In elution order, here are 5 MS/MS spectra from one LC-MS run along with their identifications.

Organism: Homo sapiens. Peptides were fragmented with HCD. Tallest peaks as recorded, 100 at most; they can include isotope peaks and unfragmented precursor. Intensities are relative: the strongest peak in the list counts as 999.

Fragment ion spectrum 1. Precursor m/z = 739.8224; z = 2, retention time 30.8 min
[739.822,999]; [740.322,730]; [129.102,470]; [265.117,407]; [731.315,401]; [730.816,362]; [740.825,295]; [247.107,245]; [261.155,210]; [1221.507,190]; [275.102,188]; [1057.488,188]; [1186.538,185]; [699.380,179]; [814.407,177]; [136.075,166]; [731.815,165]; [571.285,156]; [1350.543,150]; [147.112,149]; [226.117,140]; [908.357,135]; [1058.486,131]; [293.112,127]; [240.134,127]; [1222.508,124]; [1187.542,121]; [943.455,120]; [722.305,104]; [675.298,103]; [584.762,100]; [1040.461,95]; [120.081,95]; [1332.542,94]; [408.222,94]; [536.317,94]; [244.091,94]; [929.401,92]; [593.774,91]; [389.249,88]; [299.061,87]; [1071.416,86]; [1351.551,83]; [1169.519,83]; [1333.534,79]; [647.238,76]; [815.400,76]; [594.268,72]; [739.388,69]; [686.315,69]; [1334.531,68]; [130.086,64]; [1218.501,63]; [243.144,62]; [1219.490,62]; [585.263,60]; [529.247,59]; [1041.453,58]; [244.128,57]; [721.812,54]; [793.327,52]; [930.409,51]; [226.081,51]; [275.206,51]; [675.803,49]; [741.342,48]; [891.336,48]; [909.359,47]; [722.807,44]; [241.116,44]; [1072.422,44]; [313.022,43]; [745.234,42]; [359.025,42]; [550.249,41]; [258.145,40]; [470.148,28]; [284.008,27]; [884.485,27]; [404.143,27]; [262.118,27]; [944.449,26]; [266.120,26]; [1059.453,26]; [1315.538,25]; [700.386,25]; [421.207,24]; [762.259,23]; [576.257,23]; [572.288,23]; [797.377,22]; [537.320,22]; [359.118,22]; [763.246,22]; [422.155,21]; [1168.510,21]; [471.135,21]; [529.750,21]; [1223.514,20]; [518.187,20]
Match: KEYENEDYFNK
P(correct): 99%
Elemental formula: C66H91N15O24
Theoretical neutral mass: 1477.6361 Da
Matched intensity: 58%
Protein's organism: Homo sapiens
Neutral mass: 1477.630 Da
Peak identities:
mz,ion
147.112,y1
261.155,y2
408.222,y3
571.285,y4
686.315,y5
929.401,y7
1221.507,y9
1350.543,y10
258.145,b2
421.207,b3
550.249,b4
793.327,b6
908.357,b7
1071.416,b8
1218.501,b9
1332.542,b10
129.102,y1-H2O
130.086,y1-NH3
243.144,y2-H2O
244.128,y2-NH3
240.134,b2-H2O
241.116,b2-NH3
891.336,b7-NH3
730.816,p-H2O²⁺
731.315,p-NH3²⁺
739.822,p²⁺
359.118,int NED
404.143,int EYE-H2O
422.155,int EYE
120.081,immonium F
136.075,immonium Y
572.288,y4 M+1
731.815,p-NH3²⁺ M+1
740.322,p²⁺ M+1
740.825,p²⁺ M+2
909.359,b7 M+1
930.409,y7 M+1
1072.422,b8 M+1
1222.508,y9 M+1
1223.514,y9 M+2
1333.534,b10 M+1
1334.531,b10 M+2
1351.551,y10 M+1

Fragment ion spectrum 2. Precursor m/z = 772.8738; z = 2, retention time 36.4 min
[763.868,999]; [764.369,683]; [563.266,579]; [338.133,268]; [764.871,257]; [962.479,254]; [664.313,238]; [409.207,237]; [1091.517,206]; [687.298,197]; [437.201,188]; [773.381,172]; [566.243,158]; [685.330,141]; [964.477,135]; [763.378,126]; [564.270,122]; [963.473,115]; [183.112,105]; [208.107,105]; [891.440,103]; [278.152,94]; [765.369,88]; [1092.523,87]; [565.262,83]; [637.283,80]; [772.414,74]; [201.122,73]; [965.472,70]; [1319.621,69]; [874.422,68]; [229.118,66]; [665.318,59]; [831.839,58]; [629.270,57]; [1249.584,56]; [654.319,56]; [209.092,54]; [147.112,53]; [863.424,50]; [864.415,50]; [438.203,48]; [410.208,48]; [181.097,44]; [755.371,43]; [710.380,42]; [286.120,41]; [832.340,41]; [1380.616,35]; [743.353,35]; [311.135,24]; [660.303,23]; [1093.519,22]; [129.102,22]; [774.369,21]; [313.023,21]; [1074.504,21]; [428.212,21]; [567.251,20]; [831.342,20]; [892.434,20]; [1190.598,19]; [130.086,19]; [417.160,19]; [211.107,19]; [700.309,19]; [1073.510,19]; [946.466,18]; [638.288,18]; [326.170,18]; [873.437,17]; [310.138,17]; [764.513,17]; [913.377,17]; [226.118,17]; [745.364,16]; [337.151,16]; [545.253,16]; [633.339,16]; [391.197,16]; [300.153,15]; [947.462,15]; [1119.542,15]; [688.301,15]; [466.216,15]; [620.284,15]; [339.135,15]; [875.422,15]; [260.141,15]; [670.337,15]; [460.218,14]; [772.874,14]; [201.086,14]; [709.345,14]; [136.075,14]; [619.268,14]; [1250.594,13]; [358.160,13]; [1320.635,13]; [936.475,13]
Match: QPEVEAQVTPGMMK
P(correct): 99%
Elemental formula: C65H109N17O22S2
Theoretical neutral mass: 1543.7375 Da
Matched intensity: 79%
Protein's organism: Homo sapiens
Neutral mass: 1543.733 Da
Peak identities:
mz,ion
147.112,y1
278.152,y2
466.216,y4
563.266,y5
664.313,y6
763.378,y7
891.440,y8
962.479,y9
1091.517,y10
1190.598,y11
1319.621,y12
226.118,b2
129.102,y1-H2O
130.086,y1-NH3
260.141,y2-H2O
745.364,y7-H2O
873.437,y8-H2O
874.422,y8-NH3
1073.510,y10-H2O
1074.504,y10-NH3
208.107,b2-H2O
209.092,b2-NH3
337.151,b3-H2O
338.133,b3-NH3
437.201,b4-NH3
565.262,b5-H2O
566.243,b5-NH3
637.283,b6-NH3
863.424,b8-H2O
864.415,b8-NH3
964.477,b9-H2O
1119.542,b11-NH3
1249.584,b12-H2O
1380.616,b13-H2O
763.868,p-H2O²⁺
772.874,p²⁺
183.112,int VT-H2O
201.086,int EA
201.122,int VT
211.107,int EV-H2O
229.118,int EV
286.120,int PGM
300.153,int VEA
326.170,int PEV
358.160,int EVE
417.160,int PGMM
428.212,int VEAQ
339.135,b3-NH3 M+1
438.203,b4-NH3 M+1
564.270,y5 M+1
567.251,b5-NH3 M+1
638.288,b6-NH3 M+1
665.318,y6 M+1
764.369,p-H2O²⁺ M+1
764.871,p-H2O²⁺ M+2
765.369,p-H2O²⁺ M+3
875.422,y8-NH3 M+1
963.473,y9 M+1
965.472,b9-H2O M+1
1092.523,y10 M+1
1093.519,y10 M+2
1250.594,b12-H2O M+1
1320.635,y12 M+1

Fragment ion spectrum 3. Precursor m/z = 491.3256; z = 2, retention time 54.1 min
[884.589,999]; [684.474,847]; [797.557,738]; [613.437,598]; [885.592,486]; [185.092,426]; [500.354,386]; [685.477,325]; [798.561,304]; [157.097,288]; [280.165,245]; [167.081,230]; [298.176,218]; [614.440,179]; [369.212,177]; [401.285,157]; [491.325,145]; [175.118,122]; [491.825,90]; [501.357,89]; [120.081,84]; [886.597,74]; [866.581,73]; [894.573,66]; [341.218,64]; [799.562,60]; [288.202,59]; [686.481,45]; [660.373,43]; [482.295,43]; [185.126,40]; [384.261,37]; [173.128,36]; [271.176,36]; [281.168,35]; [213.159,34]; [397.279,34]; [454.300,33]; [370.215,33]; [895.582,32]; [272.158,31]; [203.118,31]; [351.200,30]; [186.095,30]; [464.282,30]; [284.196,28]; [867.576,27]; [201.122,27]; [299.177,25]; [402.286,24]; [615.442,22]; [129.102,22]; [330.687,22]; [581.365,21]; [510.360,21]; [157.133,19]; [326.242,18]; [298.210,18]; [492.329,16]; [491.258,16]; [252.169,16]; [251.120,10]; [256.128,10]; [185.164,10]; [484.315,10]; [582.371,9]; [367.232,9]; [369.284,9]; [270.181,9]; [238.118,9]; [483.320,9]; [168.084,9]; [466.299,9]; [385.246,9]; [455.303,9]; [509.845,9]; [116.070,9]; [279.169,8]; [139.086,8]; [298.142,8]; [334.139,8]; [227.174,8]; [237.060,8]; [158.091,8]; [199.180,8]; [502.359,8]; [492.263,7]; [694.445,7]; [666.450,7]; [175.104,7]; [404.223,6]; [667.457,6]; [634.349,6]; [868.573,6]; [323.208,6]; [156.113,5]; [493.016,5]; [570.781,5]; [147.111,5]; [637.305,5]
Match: PSLALVLLR
P(correct): 99%
Elemental formula: C46H84N12O11
Theoretical neutral mass: 980.6383 Da
Matched intensity: 93%
Protein's organism: Homo sapiens
Neutral mass: 980.637 Da
Peak identities:
mz,ion
175.118,y1
288.202,y2
401.285,y3
500.354,y4
613.437,y5
684.474,y6
797.557,y7
884.589,y8
185.092,b2
298.176,b3
369.212,b4
482.295,b5
581.365,b6
694.445,b7
158.091,y1-NH3
271.176,y2-NH3
384.261,y3-NH3
866.581,y8-H2O
167.081,b2-H2O
280.165,b3-H2O
351.200,b4-H2O
464.282,b5-H2O
157.097,a2
270.181,a3
341.218,a4
454.300,a5
666.450,a7
491.325,p²⁺
157.133,int LA-CO
173.128,int SL-CO
185.126,int LA
185.164,int LV-CO
199.180,int LL-CO
201.122,int SL
213.159,int LV
227.174,int LL
272.158,int SLA
284.196,int ALV
298.210,int LAL
326.242,int LVL
385.246,int SLAL
397.279,int LALV
168.084,b2-H2O M+1
186.095,b2 M+1
281.168,b3-H2O M+1
299.177,b3 M+1
370.215,b4 M+1
402.286,y3 M+1
455.303,a5 M+1
491.825,p²⁺ M+1
492.329,p²⁺ M+2
501.357,y4 M+1
502.359,y4 M+2
582.371,b6 M+1
614.440,y5 M+1
615.442,y5 M+2
685.477,y6 M+1
686.481,y6 M+2
798.561,y7 M+1
799.562,y7 M+2
885.592,y8 M+1
886.597,y8 M+2

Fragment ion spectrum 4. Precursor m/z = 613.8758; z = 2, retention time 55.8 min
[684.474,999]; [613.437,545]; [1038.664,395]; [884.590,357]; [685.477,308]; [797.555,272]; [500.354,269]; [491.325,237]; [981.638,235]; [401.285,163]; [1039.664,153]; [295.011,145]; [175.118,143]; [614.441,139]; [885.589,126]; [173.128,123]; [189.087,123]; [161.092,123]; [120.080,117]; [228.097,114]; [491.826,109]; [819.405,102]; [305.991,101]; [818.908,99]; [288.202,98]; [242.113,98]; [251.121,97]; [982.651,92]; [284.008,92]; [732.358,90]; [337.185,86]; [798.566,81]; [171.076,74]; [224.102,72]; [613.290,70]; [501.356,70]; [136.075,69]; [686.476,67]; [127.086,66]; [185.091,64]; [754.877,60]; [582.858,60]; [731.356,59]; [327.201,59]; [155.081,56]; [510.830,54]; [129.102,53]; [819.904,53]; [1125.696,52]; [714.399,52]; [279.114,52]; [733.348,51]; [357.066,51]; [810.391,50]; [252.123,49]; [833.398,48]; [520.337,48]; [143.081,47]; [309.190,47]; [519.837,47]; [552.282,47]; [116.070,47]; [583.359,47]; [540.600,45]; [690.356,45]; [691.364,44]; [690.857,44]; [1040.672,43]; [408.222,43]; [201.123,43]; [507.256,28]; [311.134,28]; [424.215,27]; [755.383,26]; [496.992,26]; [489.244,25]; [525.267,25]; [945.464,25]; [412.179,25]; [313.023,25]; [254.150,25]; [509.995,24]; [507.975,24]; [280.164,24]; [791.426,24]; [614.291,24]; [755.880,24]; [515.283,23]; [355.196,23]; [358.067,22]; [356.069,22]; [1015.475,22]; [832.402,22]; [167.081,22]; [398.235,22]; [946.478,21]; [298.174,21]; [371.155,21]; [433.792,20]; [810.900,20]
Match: TSGPSLALVLLR
P(correct): 99%
Elemental formula: C55H99N15O16
Theoretical neutral mass: 1225.7394 Da
Matched intensity: 60%
Protein's organism: Homo sapiens
Neutral mass: 1225.737 Da
Peak identities:
mz,ion
175.118,y1
288.202,y2
401.285,y3
500.354,y4
684.474,y6
797.555,y7
884.590,y8
981.638,y9
491.325,y9²⁺
1038.664,y10
519.837,y10²⁺
1125.696,y11
189.087,b2
433.792,y8-H2O²⁺
510.830,y10-H2O²⁺
171.076,b2-H2O
228.097,b3-H2O
412.179,b5-H2O
525.267,b6-H2O
161.092,a2
127.086,int GP-CO
155.081,int GP
167.081,int PS-H2O
173.128,int SL-CO
185.091,int PS
201.123,int SL
224.102,int SGP-H2O
242.113,int SGP
280.164,int PSL-H2O
298.174,int PSL
355.196,int GPSL
491.826,y9²⁺ M+1
501.356,y4 M+1
520.337,y10²⁺ M+1
685.477,y6 M+1
686.476,y6 M+2
885.589,y8 M+1
1039.664,y10 M+1
1040.672,y10 M+2

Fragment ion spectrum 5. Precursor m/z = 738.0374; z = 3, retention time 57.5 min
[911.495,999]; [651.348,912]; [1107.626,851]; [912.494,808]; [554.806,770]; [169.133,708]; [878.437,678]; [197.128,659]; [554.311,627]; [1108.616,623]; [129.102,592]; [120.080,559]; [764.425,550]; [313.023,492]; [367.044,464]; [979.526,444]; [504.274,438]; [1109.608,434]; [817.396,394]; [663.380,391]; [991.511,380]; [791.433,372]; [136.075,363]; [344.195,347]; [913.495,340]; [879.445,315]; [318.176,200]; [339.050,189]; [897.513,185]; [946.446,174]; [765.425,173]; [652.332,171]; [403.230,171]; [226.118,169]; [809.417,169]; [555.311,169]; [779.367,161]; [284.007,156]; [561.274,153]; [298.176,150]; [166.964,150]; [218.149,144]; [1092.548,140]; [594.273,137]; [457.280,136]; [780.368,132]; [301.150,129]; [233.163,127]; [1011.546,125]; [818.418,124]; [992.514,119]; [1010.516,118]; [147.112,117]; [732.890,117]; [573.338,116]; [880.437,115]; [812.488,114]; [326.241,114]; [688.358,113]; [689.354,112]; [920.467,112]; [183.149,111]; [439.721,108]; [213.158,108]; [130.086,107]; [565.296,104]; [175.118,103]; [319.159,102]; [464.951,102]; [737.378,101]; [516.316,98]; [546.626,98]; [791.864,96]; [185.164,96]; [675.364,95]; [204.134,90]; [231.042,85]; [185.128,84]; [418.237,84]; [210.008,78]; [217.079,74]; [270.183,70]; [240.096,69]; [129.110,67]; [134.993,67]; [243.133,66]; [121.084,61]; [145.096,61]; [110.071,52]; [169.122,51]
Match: [Carbamyl]-QPFRDKC[Carbamidomethyl]EPVFLFSVNGK selected as M+1
P(correct): 90%
Elemental formula: C100H151N27O28S
Theoretical neutral mass: 2210.0943 Da
Matched intensity: 37%
Protein's organism: Homo sapiens
Neutral mass: 2211.090 Da (M+1 peak)
Peak identities:
mz,ion
147.112,y1
204.134,y2
318.176,y3
504.274,y5
651.348,y6
764.425,y7
911.495,y8
1107.626,y10
554.311,y10²⁺
129.102,y1-H2O
130.086,y1-NH3
301.150,y3-NH3
344.195,int PVF
457.280,int PVFL
120.080,immonium F
121.084,immonium F M+1
765.425,y7 M+1
912.494,y8 M+1
913.495,y8 M+2